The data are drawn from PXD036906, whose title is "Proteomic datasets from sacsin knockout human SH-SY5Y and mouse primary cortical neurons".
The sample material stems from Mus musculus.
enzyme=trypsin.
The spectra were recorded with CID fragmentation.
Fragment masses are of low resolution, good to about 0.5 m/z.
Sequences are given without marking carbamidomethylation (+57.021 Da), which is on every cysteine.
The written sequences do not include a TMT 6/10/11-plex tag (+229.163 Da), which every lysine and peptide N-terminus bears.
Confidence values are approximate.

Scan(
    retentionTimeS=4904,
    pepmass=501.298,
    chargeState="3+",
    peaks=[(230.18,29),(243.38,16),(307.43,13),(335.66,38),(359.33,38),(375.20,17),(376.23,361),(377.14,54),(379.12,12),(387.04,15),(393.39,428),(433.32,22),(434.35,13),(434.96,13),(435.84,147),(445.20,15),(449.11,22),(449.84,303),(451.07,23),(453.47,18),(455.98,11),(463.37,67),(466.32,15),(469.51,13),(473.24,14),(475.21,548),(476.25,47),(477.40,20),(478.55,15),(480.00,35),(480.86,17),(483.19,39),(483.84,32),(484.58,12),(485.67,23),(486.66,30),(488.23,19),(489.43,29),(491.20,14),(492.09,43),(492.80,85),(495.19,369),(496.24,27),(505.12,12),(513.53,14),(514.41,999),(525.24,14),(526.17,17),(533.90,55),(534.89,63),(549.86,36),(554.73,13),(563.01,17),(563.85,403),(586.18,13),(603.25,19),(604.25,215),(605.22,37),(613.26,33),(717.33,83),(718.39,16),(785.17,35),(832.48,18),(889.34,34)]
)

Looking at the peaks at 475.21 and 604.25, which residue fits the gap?
Subtraction gives 129.04, which matches the residue mass of glutamate (E) (129.04).

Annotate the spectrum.
376.23: y(1) +K
475.21: y(2) +V
604.25: y(3) +E
717.33: y(4) +L
359.33: y(4)^2+
889.34: y(6) +GD
613.26: b(3) +FHV
335.66: b(4)^2+ +G
785.17: b(5) +D
393.39: b(5)^2+
449.84: b(6)^2+ +L
514.41: b(7)^2+ +E
563.85: b(8)^2+ +V
485.67: y(7)-18^2+
476.25: y(2) isotope
605.22: y(3) isotope
718.39: y(4) isotope

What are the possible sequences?
FHVGDLEVK - 99%

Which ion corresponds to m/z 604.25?
The annotation at m/z 604.25 is y(3), which stands for the last 3 residues (EVK), charge 1+.